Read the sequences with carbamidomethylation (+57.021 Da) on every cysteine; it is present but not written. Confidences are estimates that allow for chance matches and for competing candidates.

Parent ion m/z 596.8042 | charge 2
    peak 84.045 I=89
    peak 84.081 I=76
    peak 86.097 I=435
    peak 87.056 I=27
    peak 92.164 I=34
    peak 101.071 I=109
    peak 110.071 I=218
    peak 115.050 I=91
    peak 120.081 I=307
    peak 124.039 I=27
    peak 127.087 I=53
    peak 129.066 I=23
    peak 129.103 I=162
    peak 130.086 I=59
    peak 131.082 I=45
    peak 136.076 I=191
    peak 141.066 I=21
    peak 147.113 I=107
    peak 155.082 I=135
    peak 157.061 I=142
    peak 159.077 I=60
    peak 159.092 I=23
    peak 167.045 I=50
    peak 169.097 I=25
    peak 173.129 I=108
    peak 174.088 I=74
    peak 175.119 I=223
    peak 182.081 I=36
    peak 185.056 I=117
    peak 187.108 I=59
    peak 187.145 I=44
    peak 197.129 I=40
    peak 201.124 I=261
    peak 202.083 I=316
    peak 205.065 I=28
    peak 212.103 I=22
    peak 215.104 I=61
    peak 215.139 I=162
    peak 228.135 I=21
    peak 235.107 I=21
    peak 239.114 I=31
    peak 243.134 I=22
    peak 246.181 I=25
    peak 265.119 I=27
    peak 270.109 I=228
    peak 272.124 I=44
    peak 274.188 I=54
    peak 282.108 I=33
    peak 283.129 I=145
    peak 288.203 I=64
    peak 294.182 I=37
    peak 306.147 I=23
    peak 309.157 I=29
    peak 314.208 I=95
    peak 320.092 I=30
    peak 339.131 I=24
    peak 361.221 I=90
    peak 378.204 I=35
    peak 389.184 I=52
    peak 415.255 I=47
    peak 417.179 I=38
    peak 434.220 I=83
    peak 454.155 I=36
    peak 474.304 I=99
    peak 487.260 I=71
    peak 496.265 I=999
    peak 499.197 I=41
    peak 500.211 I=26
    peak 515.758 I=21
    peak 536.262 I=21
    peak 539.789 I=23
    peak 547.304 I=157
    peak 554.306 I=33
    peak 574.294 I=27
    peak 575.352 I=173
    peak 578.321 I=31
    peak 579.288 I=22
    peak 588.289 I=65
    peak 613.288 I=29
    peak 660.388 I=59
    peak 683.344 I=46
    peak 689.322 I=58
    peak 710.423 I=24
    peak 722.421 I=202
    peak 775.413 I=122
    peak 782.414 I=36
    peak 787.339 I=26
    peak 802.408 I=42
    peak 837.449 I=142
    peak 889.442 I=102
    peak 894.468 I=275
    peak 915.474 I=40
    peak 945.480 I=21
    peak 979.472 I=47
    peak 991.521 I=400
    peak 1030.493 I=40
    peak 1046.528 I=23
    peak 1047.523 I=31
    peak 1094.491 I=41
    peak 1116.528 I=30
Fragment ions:
mz,ion
175.119,y1
274.188,y2
361.221,y3
474.304,y4
575.352,y5
722.421,y6
837.449,y7
894.468,y8
991.521,y9
496.265,y9(2+)
202.083,b2
487.260,y9-18(2+)
185.056,b2-17
282.108,b3-17
339.131,b4-17
454.155,b5-17
174.088,a2
588.289,p-17(2+)
127.087,int PG-28
155.082,int PG
169.097,int SV-18
173.129,int LS-28
187.108,int SV
187.145,int TL-28
197.129,int TL-18
201.124,int LS
212.103,int NP
215.139,int TL
270.109,int PGD
417.179,int PGDF
86.097,immonium L/I
87.056,immonium N
120.081,immonium F
Proposed sequence: SNPGDFTLSVR [99%]
Modifications: none
Mass error: +4.6 ppm
Intensity explained: 59%
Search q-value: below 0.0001
Organism: Mus musculus
Stretches of unproven order: S1-N2
Another precursor seems to contribute: TGFSLDNGDLR, charge 2, m/z 597.79; its peaks: b2 159.077, y2 288.203, b3 306.147, y5 574.294, y6 689.322, y7 802.408, y8 889.442

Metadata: Species sampled: Mus musculus. Conditions of this sample: material: brain tryptic digest; dose: 100 ng peptide injected. For digestion, trypsin was used. Which instrument and fragmentation? Q Exactive and HCD.